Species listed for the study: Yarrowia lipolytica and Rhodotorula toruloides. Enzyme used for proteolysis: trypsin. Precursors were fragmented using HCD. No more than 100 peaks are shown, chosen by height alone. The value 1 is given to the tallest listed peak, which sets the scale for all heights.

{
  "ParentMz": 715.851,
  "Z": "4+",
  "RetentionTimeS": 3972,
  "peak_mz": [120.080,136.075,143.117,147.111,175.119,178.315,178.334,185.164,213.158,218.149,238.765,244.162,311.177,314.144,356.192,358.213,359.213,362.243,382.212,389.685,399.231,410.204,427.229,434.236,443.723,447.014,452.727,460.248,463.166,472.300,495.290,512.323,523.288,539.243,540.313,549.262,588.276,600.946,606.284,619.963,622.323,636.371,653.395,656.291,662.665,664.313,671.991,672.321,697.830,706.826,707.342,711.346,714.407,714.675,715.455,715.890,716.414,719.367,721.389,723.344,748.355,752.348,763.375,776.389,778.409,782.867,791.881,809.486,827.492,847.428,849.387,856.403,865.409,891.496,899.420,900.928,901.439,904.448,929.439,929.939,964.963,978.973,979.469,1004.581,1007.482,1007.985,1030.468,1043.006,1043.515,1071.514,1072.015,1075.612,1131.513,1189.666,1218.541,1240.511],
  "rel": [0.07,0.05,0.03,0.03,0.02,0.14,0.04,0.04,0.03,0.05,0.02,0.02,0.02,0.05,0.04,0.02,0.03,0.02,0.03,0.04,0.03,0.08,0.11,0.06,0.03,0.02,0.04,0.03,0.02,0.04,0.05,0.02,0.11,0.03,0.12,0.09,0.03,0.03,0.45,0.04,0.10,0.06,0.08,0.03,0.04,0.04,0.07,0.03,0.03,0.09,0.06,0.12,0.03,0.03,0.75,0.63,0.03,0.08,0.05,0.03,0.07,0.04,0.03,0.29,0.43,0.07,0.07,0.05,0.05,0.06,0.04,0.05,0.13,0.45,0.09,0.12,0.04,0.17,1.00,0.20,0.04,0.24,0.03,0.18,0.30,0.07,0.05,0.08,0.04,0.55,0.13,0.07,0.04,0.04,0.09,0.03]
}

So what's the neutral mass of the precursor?
2859.375 Da; that is (m/z − 1.00728) times 4.

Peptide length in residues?
It has 28 residues.

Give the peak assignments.
ion	m/z
y(1)	175.119
y(4)	434.236
y(5)	549.262
y(6)	606.284
y(7)	719.367
y(8)	776.389
y(9)	847.428
y(10)	904.448
y(10)(2+)	452.727
b(11)(2+)	664.313
b(13)(2+)	748.355
b(14)(2+)	791.881
b(15)(2+)	865.409
b(16)(2+)	900.928
b(17)(2+)	929.439
b(17)(3+)	619.963
b(18)(2+)	978.973
b(19)(2+)	1007.482
b(19)(3+)	671.991
b(20)(2+)	1043.006
b(21)(2+)	1071.514
y(6)-H2O	588.276
y(10)-H2O(2+)	443.723
b(14)-H2O(2+)	782.867
b(15)-H2O(2+)	856.403
precursor-H2O(4+)	711.346
imm(F)	120.080
b(19)(3+) M+1	672.321
b(17)(2+) M+1	929.939
b(18)(2+) M+1	979.469
b(19)(2+) M+1	1007.985
b(20)(2+) M+1	1043.515
b(21)(2+) M+1	1072.015

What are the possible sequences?
LIADRDDRDEQPASFAGVGAGLGDTASR (99%)

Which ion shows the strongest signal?
Ion: b(17)(2+). m/z: 929.439. Corresponds to the first 17 residues (LIADRDDRDEQPASFAG), charge 2+.